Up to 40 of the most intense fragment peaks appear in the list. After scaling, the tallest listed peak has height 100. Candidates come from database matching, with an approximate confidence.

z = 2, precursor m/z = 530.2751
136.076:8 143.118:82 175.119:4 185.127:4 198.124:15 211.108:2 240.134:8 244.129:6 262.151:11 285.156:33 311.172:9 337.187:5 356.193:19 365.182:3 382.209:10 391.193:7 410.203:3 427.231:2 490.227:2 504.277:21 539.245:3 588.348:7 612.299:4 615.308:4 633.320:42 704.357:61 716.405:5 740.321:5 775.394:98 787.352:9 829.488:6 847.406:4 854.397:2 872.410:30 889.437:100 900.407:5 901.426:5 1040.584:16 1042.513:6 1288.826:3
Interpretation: [+57.0215]-INAAEIESR
Confidence: 0.85
Alternative assignments: none in contention
Mods: carbamidomethylation on the N-terminus | Formula: C43H74N14O17 | Precursor mass error: +0.0 ppm | Cleavages seen: 8 of 8 | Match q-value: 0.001 | Protein's organism: Homo sapiens | Neutral mass: 1058.536 Da | Residues the ladder does not order: none
Annotated peaks: a1 143.12, y1 175.12, y4-NH3²⁺ 244.13, y2 262.15, b2 285.16, b3 356.19, y3 391.19, b4-NH3 410.20, b4 427.23, y4 504.28, b5-NH3 539.25, y5-H2O 615.31, y5 633.32, y6 704.36, y7 775.39, y8-NH3 872.41, y8 889.44

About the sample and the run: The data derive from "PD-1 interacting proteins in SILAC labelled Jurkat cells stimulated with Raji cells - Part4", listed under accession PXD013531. The sample was sourced from Homo sapiens. Experimental condition: strain: Jurkat T cells with heavy-labelled Raji B cells; material: PD-1-OST affinity-purified complexes from cell lysate; extract: Strep-Tactin affinity purification. Proteins were subjected to digestion with trypsin. These spectra were measured on Orbitrap Fusion Lumos. Fragment peaks have been charge-reduced to 1+ wherever their charge could be determined.